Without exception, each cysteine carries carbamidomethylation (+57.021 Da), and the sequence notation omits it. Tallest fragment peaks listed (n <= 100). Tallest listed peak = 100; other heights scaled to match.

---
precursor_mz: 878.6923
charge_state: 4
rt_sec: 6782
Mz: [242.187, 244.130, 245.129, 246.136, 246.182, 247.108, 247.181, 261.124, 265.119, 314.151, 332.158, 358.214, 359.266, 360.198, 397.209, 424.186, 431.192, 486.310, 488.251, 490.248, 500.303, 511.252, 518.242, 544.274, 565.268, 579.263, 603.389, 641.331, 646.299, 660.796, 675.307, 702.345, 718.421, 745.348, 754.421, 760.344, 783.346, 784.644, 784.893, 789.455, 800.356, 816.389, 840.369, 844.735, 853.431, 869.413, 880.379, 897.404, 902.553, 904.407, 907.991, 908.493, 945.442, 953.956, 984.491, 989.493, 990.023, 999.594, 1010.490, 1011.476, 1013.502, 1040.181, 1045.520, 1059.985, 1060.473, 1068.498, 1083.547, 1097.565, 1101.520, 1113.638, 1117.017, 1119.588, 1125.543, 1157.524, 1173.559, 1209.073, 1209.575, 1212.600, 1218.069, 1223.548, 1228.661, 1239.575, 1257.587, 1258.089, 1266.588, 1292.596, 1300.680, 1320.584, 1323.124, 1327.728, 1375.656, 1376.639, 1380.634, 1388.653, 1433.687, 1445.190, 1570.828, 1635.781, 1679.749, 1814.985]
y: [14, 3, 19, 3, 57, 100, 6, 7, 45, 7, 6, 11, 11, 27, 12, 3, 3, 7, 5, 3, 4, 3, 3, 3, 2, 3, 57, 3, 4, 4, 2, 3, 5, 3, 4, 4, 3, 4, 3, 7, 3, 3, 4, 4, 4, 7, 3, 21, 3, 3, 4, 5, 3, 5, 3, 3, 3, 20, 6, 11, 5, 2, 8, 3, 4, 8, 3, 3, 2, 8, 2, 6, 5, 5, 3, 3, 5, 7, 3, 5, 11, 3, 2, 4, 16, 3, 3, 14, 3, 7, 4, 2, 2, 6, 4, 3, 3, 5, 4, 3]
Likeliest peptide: YTLPSFWQNHPYYPFDKVDNPIADPFIKV, 99%
Mods: none
Formula: C171H235N37O44
Error: +3.2 ppm
Share of listed intensity explained: 64%
Backbone bonds with an ion: 13 of 28
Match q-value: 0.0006
Precursor neutral mass: 3510.740 Da
Interpreted peaks: [(242.187, "int. IK"), (244.130, "int. DK"), (245.129, "int. PF"), (246.182, "y2+"), (247.108, "b2-H2O+"), (261.124, "int. PY"), (265.119, "b2+"), (358.214, "int. PFI"), (359.266, "y3+"), (360.198, "b3-H2O+"), (397.209, "int. PIAD"), (424.186, "int. PYY"), (431.192, "int. ADPF"), (486.310, "int. PFIK"), (488.251, "int. PFDK"), (500.303, "y9++"), (518.242, "int. PSFW"), (544.274, "b5-H2O+"), (603.389, "y5+"), (641.331, "int. PIADPF"), (646.299, "int. PSFWQ"), (702.345, "int. PFDKVD"), (718.421, "y6+"), (760.344, "int. PSFWQN"), (789.455, "y7+"), (907.991, "y16++"), (908.493, "y16++ isotope"), (999.594, "y9+"), (1045.520, "y26+++"), (1113.638, "y10+"), (1119.588, "y19++"), (1228.661, "y11+"), (1257.587, "b10-NH3+"), (1327.728, "y12+"), (1388.653, "b23-H2O++"), (1679.749, "b13-H2O+"), (1814.985, "y16+")]

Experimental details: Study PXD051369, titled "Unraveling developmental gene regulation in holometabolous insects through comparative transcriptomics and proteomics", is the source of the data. Biological source: Bombyx mori. The sample was digested using trypsin. The instrument in this experiment was Orbitrap Exploris 480; ions were fragmented by HCD.